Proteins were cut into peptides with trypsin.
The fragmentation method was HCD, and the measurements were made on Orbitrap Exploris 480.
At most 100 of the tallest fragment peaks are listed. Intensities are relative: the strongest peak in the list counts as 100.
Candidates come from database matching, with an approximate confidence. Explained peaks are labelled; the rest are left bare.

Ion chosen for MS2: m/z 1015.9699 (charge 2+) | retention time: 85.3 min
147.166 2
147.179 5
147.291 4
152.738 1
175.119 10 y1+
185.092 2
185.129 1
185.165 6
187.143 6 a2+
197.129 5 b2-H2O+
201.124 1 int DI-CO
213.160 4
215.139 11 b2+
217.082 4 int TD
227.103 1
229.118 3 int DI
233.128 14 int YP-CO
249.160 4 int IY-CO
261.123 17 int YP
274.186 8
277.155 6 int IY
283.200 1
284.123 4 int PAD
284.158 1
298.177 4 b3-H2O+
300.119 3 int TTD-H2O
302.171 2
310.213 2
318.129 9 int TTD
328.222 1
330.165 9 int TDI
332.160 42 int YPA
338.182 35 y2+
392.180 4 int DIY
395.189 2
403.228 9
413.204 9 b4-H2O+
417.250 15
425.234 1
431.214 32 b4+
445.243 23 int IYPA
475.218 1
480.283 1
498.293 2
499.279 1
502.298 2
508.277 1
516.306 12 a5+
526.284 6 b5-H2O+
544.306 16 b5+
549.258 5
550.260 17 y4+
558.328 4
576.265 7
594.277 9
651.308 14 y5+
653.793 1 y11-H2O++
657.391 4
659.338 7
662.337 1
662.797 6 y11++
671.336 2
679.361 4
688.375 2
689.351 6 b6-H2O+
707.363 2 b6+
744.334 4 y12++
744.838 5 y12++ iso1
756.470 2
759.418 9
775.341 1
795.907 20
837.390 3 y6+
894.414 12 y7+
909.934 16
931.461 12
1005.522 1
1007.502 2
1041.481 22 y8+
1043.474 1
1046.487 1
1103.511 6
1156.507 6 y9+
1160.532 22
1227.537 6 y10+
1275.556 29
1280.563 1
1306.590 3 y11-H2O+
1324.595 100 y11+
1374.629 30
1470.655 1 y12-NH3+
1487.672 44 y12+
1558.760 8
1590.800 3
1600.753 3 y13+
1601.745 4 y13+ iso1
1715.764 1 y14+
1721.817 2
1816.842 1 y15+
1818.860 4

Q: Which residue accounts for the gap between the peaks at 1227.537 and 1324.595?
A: gap=97.058; residue=proline (P); residue mass=97.053

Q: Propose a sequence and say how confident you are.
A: LTTDIYPADFGWTPDYR
Confidence: 90%
Alternatives: none

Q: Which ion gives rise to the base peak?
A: That peak, m/z 1324.595, is y11+: the last 11 residues (PADFGWTPDYR), charge 1+.

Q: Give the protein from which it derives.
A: Sulfatase (Pden_2286, A1B4D3), residues 116 to 132.

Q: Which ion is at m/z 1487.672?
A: The annotation at m/z 1487.672 is y12+, which stands for the last 12 residues (YPADFGWTPDYR), charge 1+.